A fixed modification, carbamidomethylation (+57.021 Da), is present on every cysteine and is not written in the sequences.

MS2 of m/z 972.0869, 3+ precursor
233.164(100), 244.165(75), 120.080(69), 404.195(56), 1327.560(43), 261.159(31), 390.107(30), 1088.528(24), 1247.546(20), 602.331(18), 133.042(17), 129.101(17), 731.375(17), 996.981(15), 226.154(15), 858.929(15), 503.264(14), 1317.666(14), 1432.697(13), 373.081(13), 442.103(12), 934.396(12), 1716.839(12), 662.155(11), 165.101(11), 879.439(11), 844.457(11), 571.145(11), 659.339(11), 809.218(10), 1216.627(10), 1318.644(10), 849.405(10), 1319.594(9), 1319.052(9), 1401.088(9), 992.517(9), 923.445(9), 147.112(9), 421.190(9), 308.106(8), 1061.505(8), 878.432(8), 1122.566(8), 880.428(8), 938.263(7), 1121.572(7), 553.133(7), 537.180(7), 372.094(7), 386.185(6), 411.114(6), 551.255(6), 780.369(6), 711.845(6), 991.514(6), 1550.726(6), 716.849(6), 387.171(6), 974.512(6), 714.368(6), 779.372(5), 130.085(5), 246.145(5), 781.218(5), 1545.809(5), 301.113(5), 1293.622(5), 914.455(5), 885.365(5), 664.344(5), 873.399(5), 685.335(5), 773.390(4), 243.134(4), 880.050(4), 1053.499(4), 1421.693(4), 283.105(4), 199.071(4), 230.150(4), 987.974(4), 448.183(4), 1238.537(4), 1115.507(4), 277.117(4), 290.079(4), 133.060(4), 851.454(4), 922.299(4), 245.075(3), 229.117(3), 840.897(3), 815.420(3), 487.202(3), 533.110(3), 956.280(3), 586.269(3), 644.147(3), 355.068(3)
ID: IFCN(-17.03)DCEFEGNLDTKDELEVVCPK [fair]
Precursor neutral mass: 2913.239 Da
Labelled peaks: 120.080 imm(F); 129.101 y1-18; 130.085 y1-17; 133.042 imm(C(cam)); 147.112 y1; 226.154 y2-18; 229.117 LD internal; 230.150 TK internal; 233.164 a2; 243.134 EL internal; 244.165 y2; 245.075 DE internal; 261.159 b2; 277.117 EF internal; 283.105 EGN-18 internal; 290.079 CE internal; 301.113 EGN internal; 308.106 FC internal; 373.081 CN(-17.03)D internal; 386.185 y3-18; 387.171 y3-17; 404.195 y3; 421.190 b3; 448.183 FEGN internal; 487.202 DELE internal; 503.264 y4; 533.110 CN(-17.03)DC internal; 602.331 y5; 659.339 y11(2+); 716.849 y12(2+); 731.375 y6; 773.390 y13(2+); 844.457 y7; 858.929 y15(2+); 914.455 y16-18(2+); 922.299 b7; 923.445 y16(2+); 934.396 y23(3+); 987.974 y17-18(2+); 996.981 y17(2+); 1061.505 y18(2+); 1088.528 y9; 1216.627 y10; 1238.537 y21-18(2+); 1247.546 y21(2+); 1317.666 y11; 1319.052 y22-17(2+); 1327.560 y22(2+); 1401.088 y23(2+); 1432.697 y12; 1716.839 y15

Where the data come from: Sample organism: Methanococcus maripaludis. Experimental condition: material: Strep-Tactin affinity-purified protein complexes. Digestion enzyme: trypsin. Data were collected on Orbitrap Fusion Lumos.